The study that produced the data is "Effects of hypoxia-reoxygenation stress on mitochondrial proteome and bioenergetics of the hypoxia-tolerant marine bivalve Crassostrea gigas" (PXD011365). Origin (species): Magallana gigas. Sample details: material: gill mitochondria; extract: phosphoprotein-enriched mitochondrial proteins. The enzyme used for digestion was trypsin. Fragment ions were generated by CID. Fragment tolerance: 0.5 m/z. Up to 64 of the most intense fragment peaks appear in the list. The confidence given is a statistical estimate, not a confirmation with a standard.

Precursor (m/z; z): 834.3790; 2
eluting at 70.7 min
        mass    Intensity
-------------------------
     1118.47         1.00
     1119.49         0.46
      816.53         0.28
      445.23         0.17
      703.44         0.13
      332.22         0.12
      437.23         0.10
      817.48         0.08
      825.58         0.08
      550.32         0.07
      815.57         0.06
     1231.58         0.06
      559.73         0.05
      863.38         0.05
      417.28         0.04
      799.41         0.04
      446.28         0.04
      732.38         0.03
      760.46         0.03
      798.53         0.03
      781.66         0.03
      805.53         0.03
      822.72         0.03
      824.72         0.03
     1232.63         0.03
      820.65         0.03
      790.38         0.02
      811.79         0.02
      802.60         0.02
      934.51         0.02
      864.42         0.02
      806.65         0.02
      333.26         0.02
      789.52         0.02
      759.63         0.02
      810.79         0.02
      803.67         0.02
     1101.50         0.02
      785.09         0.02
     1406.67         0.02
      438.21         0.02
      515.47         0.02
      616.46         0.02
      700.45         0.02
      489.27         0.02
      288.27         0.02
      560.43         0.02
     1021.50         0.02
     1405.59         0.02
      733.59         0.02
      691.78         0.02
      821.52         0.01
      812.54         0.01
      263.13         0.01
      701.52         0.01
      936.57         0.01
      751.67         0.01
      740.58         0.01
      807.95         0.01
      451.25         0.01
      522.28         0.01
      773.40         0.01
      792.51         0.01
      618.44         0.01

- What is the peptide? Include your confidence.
  YVC[Propionamide]IPSAMNEGQER - 90%

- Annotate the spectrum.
  * 489.27 = y4
* 732.38 = y6
* 863.38 = y7
* 934.51 = y8
* 1118.47 = y10
* 559.73 = y10++
* 1231.58 = y11
* 703.44 = y12++
* 437.23 = b3
* 550.32 = b4
* 805.53 = b7
* 825.58 = precursor-H2O++
* 438.21 = b3 isotope
* 864.42 = y7 isotope
* 1119.49 = y10 isotope
* 1232.63 = y11 isotope

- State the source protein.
  Calpain catalytic domain-containing protein (A0A8W8M7F7), residues 468 to 481; number of other genes with the same peptide: 3.

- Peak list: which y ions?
  y4, y6, y7, y8, y10, y11 and y12.

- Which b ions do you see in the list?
  b3, b4 and b7.

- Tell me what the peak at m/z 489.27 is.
  The ion y4 accounts for m/z 489.27: the last 4 residues (GQER), charge 1+.